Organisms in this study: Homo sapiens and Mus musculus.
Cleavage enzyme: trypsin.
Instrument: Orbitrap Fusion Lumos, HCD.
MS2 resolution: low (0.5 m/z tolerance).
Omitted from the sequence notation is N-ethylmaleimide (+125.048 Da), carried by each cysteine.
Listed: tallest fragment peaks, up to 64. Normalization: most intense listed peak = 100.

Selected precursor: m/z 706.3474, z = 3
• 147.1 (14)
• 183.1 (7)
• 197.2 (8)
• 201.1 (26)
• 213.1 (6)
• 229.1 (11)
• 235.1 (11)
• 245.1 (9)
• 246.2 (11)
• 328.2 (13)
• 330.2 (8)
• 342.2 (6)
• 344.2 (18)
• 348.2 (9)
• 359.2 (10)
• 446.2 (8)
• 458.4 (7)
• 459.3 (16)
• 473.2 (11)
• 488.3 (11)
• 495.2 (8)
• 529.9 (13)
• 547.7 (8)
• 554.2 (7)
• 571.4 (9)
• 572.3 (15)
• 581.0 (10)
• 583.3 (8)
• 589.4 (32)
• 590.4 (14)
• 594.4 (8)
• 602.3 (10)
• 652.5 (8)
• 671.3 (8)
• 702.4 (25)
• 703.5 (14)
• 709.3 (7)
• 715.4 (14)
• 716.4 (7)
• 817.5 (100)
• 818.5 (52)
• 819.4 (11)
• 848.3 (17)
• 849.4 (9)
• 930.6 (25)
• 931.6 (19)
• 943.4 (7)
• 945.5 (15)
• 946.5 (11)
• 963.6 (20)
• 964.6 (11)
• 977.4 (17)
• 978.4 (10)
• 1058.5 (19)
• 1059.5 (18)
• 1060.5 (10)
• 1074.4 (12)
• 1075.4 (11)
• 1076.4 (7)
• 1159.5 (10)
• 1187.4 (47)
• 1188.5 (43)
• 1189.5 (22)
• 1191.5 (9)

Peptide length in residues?
Number of residues: 17.

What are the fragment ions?
y1 at 147.1, a2 at 183.1, y2-NH3 at 229.1, y2 at 246.2, b3-H2O at 330.2, y3-NH3 at 342.2, b3 at 348.2, y3 at 359.2, y4 at 488.3, b4 at 495.2, b8++ at 529.9, y5-NH3 at 572.3, y5 at 589.4, y5 iso1 at 590.4, b9++ at 594.4, y6 at 702.4, y6 iso1 at 703.5, b6 at 715.4, b6 iso1 at 716.4, y7 at 817.5, y7 iso1 at 818.5, y8 at 930.6, y8 iso1 at 931.6, b7 at 943.4, b8 at 1058.5, b9 at 1187.4, b9 iso1 at 1188.5

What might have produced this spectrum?
IPHFGYCDEIDLTELVK, probability 99%

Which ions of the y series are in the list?
y1, y2, y3, y4, y5, y6, y7 and y8.

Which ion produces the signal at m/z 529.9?
m/z 529.9 is assigned as b8++, that is, the first 8 residues (IPHFGYCD), charge 2+.